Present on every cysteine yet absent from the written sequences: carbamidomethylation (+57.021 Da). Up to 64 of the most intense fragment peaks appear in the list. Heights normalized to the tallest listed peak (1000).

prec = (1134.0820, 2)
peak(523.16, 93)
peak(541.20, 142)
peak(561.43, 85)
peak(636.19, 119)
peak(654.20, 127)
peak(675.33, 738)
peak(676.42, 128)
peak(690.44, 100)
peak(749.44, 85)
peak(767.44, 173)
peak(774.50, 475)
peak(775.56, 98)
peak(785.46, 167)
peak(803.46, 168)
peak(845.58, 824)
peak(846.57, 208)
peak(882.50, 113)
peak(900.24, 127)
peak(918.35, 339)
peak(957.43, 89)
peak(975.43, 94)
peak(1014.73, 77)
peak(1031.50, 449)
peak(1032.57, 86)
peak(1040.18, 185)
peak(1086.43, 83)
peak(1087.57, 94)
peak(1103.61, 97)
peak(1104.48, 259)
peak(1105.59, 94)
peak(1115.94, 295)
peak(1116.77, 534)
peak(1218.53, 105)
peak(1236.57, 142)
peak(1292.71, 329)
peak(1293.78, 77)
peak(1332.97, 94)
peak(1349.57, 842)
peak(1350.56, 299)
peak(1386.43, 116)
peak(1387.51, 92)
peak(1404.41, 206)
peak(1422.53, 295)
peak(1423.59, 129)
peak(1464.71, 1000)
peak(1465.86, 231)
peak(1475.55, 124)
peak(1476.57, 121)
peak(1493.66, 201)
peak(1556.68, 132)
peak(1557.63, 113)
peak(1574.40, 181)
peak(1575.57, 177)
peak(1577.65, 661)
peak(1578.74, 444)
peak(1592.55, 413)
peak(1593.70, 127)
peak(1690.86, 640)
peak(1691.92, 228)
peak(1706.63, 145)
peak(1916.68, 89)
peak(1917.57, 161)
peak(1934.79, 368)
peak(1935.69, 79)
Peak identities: 561.43 y(5) | 675.33 y(6) +N | 774.50 y(7) +V | 845.58 y(8) +A | 1031.50 y(9) +W | 1292.71 y(11) +FN | 1349.57 y(12) +G | 1464.71 y(13) +D | 1577.65 y(14) +L | 1690.86 y(15) +I | 1040.18 y(19)++ | 690.44 b(7) | 803.46 b(8) +L | 918.35 b(9) +D | 975.43 b(10) +G | 1236.57 b(12) +FN | 1422.53 b(13) +W | 1493.66 b(14) +A | 1592.55 b(15) +V | 1706.63 b(16) +N | 1934.79 b(18) +DI | 1014.73 y(9)-NH3 | 785.46 b(8)-H2O | 900.24 b(9)-H2O | 957.43 b(10)-H2O | 1104.48 b(11)-H2O | 1218.53 b(12)-H2O | 1475.55 b(14)-H2O | 676.42 y(6) iso1 | 775.56 y(7) iso1 | 846.57 y(8) iso1 | 1032.57 y(9) iso1 | 1105.59 b(11)-H2O iso1 | 1293.78 y(11) iso1 | 1350.56 y(12) iso1 | 1423.59 b(13) iso1 | 1465.86 y(13) iso1 | 1476.57 b(14)-H2O iso1 | 1578.74 y(14) iso1 | 1593.70 b(15) iso1 | 1691.92 y(15) iso1 | 1935.69 b(18) iso1
Peptide matches: {"TSSTSIILDGFNWAVNDIVSK": 0.99}
Molecular formula: C101H159N25O34
Calculated mass: 2266.1481 Da
Mass error: +0.6 ppm
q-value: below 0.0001
Measured neutral mass: 2266.149 Da
Order taken from the database: T1-S2, S3-I6, F11-N12, D17-I18, V19-K21

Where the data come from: Sample from Verticillium longisporum. The proteins were cleaved with trypsin. Instrument: LTQ Orbitrap Velos (fragmentation by CID). Fragment masses are of low resolution, good to about 0.5 m/z.